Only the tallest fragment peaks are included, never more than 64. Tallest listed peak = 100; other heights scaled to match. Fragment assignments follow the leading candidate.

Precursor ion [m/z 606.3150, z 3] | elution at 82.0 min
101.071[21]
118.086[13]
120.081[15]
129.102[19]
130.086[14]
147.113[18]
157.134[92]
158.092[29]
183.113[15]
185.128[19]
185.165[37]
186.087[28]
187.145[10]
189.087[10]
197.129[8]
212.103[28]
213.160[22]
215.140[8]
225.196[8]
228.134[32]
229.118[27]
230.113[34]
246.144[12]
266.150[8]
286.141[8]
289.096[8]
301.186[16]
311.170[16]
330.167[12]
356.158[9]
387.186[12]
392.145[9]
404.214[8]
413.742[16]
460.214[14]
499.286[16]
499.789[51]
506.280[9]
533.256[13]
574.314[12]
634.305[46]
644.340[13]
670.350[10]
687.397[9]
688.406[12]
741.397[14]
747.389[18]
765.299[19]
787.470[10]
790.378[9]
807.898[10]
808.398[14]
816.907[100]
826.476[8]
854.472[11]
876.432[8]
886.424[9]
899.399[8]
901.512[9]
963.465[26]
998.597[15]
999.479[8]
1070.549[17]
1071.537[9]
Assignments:
y1: 147.113
y3: 404.214
y4: 533.256
y5: 634.305
y6: 747.389
y7: 876.432
y8: 963.465
y14^2: 816.907
b2: 185.128
b6: 644.340
b8: 854.472
b10: 1070.549
y1-18: 129.102
y1-17: 130.086
y3-17: 387.186
y14-18^2: 807.898
y14-17^2: 808.398
a2: 157.134
a8: 826.476
internal LSE: 330.167
internal STRD: 460.214
immonium Q: 101.071
Top candidate: AISTRDPLSEITEQEK
Certainty: confident
Chemical formula: C76H129N21O30
Calculated monoisotopic mass: 1815.9214 Da
Mass error: +1.0 ppm
Share of listed intensity explained: 44%
Bond coverage: 9 of 15
From protein: Phosphatidylinositol 4,5-bisphosphate 3-kinase catalytic subunit alpha isoform (PIK3CA, P42336)
Organism: Homo sapiens

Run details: The origin of the sample is Homo sapiens. Conditions of this sample: method: Q Exactive, LC-MS/MS. Digest: trypsin. Acquired with HCD fragmentation.